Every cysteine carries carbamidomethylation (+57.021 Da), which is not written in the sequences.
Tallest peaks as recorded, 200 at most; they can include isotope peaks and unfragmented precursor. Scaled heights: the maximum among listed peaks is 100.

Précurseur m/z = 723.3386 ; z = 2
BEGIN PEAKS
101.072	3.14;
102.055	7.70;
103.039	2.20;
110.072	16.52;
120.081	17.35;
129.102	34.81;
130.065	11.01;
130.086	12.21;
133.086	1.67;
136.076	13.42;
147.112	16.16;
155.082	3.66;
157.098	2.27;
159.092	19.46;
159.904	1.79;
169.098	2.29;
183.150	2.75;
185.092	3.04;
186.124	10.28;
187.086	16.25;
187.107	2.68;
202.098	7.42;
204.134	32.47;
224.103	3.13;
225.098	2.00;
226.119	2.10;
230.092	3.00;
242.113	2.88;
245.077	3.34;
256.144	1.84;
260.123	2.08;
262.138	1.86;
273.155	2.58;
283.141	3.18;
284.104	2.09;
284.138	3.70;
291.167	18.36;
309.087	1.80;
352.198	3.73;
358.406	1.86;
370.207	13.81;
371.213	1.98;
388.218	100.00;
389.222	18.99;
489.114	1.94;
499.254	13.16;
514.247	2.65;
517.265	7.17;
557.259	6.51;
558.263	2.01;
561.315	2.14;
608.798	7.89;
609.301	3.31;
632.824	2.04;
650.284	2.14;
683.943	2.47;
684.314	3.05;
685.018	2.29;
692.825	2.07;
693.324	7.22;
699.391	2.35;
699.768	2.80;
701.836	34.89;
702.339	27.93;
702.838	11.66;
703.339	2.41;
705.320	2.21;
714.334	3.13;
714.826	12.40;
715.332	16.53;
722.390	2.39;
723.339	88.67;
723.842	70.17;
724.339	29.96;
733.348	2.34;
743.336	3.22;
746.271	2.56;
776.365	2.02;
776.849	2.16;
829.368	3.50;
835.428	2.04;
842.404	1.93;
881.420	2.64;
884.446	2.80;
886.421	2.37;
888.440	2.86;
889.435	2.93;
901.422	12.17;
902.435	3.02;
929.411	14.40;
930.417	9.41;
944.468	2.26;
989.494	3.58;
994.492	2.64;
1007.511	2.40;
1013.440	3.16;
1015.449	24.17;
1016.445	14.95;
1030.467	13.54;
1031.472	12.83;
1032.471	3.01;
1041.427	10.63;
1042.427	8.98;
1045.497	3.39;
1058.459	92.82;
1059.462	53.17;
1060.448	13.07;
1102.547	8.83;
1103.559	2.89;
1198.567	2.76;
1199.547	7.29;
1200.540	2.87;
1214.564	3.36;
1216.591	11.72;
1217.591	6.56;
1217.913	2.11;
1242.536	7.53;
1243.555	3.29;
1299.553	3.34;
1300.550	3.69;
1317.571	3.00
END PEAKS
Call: [+43.0058]-WNGRWWEPSGK
Estimated confidence: 99%
Molecular formula: C67H88N20O17 | Intensity explained: 71% | Bonds covered: 9 of 10 | Source protein: MAX gene-associated protein (MGA, Q8IWI9) | Location: 137-147 | Precursor neutral mass: 1444.663 Da | Stretches of unproven order: G3-R4
Explained peaks: 147.112 (y1); 204.134 (y2); 291.167 (y3); 388.218 (y4); 517.265 (y5); 889.435 (y7); 1102.547 (y9); 1216.591 (y10); 608.798 (y10++); 230.092 (b1); 557.259 (b4); 743.336 (b5); 929.411 (b6); 1058.459 (b7); 1242.536 (b9); 1299.553 (b10); 650.284 (b10++); 129.102 (y1-H2O); 130.086 (y1-NH3); 186.124 (y2-H2O); 187.107 (y2-NH3); 273.155 (y3-H2O); 370.207 (y4-H2O); 499.254 (y5-H2O); 1198.567 (y10-H2O); 1199.547 (y10-NH3); 1041.427 (b7-NH3); 202.098 (a1); 901.422 (a6); 1030.467 (a7); 714.334 (parent-H2O++); 714.826 (parent-NH3++); 723.339 (parent++); 157.098 (int PS-CO); 185.092 (int PS); 224.103 (int PSG-H2O); 242.113 (int PSG); 102.055 (immonium E); 159.092 (immonium W); 371.213 (y4-H2O iso1); 389.222 (y4 iso1); 558.263 (b4 iso1); 609.301 (y10++ iso1); 715.332 (parent-NH3++ iso1); 723.842 (parent++ iso1); 724.339 (parent++ iso2); 930.417 (b6 iso1); 1031.472 (a7 iso1); 1032.471 (a7 iso2); 1042.427 (b7-NH3 iso1); 1059.462 (b7 iso1); 1103.559 (y9 iso1); 1217.591 (y10 iso1); 1300.550 (b10 iso1)

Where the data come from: The sample material stems from Homo sapiens. Digestion of the proteins employed trypsin. Ion dissociation was performed by HCD.